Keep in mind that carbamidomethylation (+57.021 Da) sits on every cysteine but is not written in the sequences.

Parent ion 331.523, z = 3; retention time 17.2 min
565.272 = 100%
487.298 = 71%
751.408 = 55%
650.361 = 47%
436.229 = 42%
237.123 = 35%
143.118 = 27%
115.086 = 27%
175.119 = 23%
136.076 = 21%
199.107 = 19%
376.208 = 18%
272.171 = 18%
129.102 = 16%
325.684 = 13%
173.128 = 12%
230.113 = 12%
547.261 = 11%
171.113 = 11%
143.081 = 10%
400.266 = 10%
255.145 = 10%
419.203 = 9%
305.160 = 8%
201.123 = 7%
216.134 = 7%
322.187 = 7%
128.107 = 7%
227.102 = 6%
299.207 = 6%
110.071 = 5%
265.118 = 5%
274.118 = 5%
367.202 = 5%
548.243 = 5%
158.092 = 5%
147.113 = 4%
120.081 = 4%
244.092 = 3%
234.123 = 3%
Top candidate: AAVTYSKPR (99%)
Mods: none
Monoisotopic mass: 991.5451 Da
Bond coverage: 7 of 8
Protein: ATP synthase F(0) complex subunit g, mitochondrial (ATP5MG, O75964)
Species: Homo sapiens
Measured neutral mass: 991.547 Da
Annotation:
487.30 y4
751.41 y6
650.36 y5
237.12 internal-TY-28
143.12 internal-AV-28
115.09 a2
175.12 y1
136.08 immonium Y
376.21 y6(2+)
272.17 y2
325.68 y5(2+)
173.13 internal-VT-28
171.11 internal-AV
143.08 b2
400.27 y3
255.15 y2-17
201.12 internal-VT
216.13 internal-SK
265.12 internal-TY
367.20 y6-18(2+)
158.09 y1-17

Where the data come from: The sample was obtained from Homo sapiens. The sample: clinical group: histologically normal; time: adult; material: heart; extract: SDS-PAGE gel protein fractionation; method: gel fractionation, LTQ Orbitrap Elite; fraction: 21. Precursors were fragmented using HCD.